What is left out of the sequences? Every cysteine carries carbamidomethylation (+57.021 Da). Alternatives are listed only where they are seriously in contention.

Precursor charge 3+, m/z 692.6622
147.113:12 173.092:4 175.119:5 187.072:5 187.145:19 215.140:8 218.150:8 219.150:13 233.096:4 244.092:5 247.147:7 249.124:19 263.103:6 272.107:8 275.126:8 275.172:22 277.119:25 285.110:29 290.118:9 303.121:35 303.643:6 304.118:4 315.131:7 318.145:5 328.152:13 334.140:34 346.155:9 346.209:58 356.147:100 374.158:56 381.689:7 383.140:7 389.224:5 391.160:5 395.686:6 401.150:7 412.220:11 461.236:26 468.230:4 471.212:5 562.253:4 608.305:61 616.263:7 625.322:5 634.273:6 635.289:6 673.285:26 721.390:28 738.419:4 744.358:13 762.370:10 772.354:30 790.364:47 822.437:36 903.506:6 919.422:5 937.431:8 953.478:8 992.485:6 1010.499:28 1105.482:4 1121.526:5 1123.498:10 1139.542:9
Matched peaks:
356.147,b3-H2O
608.305,y6
346.209,y4
374.158,b3
790.364,b7
822.437,y8
303.121,b2
334.140,int FEG
772.354,b7-H2O
285.110,b2-H2O
1010.499,y10
721.390,y7
673.285,b6-H2O
461.236,y5
277.119,int FE
275.172,y3
187.145,int TI-CO
249.124,int FE-CO
219.150,int VF-CO
147.113,y1
762.370,a7
1123.498,b10
346.155,b6++
290.118,int GMT
1139.542,y11
275.126,a2
218.150,y2
953.478,y9
215.140,int TI
937.431,b8
272.107,int GMT-H2O
247.147,int VF
616.263,b5-H2O
315.131,int DAGA
263.103,int FD
634.273,b5
395.686,b7++
635.289,y12-NH3++
992.485,y10-H2O
244.092,int DAG
187.072,int EG
471.212,b4
318.145,int PYG
919.422,b8-H2O
391.160,int FDAG
1121.526,y11-H2O
1105.482,b10-H2O
233.096,int MT
562.253,b10++
Best candidate: (fo)-HHAPYGVFEGMTIFDAGAK (0.90)
Modifications: formylation on the N-terminus | Formula: C95H134N24O27S | Mass error: +3.7 ppm | Share of listed intensity explained: 90% | Cleavages seen: 17 of 18 | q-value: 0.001 | Neutral mass: 2074.965 Da | Order not fixed by the main ion series: H1-H2

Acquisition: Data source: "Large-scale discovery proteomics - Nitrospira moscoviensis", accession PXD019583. Derived from Nitrospira moscoviensis. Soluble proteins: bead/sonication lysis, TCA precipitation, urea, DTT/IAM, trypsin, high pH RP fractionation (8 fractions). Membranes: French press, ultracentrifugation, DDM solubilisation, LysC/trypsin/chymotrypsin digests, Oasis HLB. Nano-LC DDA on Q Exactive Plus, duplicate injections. Conditions of this sample: strain: M-1; genome: NZ_CP011801.1; material: cells; medium: NOB mineral salts medium with nitrite; setting: membrane bioreactor, steady state; extract: membrane protein fraction (DDM solubilised). Peptides were generated by digestion with trypsin.